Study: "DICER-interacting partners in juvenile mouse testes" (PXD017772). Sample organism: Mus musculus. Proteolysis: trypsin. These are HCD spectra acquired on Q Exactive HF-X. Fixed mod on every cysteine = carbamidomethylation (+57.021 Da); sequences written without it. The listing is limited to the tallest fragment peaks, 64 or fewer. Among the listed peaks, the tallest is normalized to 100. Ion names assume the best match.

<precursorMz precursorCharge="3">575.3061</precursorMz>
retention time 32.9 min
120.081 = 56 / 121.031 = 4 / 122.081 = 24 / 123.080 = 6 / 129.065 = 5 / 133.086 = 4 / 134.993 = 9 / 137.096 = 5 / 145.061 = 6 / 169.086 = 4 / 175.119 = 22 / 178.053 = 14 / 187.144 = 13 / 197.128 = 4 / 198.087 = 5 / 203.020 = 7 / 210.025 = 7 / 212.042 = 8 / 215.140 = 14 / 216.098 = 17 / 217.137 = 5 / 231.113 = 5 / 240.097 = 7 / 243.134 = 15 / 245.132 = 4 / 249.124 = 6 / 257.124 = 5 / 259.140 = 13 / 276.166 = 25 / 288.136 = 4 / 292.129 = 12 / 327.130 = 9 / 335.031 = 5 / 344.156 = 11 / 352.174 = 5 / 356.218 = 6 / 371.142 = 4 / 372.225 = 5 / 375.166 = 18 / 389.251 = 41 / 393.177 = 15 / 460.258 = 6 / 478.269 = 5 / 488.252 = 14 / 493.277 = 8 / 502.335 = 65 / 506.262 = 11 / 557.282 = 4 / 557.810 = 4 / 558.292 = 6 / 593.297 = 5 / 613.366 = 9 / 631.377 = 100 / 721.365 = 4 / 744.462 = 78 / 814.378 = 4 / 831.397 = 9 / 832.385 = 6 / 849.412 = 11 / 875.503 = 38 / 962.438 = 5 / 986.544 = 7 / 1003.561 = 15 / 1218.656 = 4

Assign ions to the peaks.
  175.119 y1 +R
  276.166 y2 +T
  389.251 y3 +I
  502.335 y4 +L
  631.377 y5 +E
  744.462 y6 +L
  875.503 y7 +M
  1003.561 y8 +Q
  1218.656 y10 +SQ
  145.061 b2 +SG
  292.129 b3 +F
  393.177 b4 +T
  506.262 b5 +L
  593.297 b6 +S
  849.412 b8 +QQ
  259.140 y2-NH3
  372.225 y3-NH3
  613.366 y5-H2O
  986.544 y8-NH3
  493.277 y8-H2O^2
  375.166 b4-H2O
  488.252 b5-H2O
  831.397 b8-H2O
  832.385 b8-NH3
  962.438 b9-H2O
  478.269 a5
  187.144 int(TL-CO)
  197.128 int(TL-H2O)
  198.087 int(SQ-H2O)
  215.140 int(TL)
  216.098 int(SQ)
  217.137 int(ML-CO)
  231.113 int(FT-H2O)
  243.134 int(LE)
  245.132 int(ML)
  249.124 int(FT)
  257.124 int(QQ)
  344.156 int(SQQ)
  356.218 int(LEL)
  120.081 imm(F)

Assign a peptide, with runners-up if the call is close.
SGFTLSQQMLELITR (99%)

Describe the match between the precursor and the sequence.
The theoretical value, m/z 575.3064, yields a relative error of -0.6 ppm.

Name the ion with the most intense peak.
m/z 631.377 = y5; the last 5 residues (ELITR), charge 1+.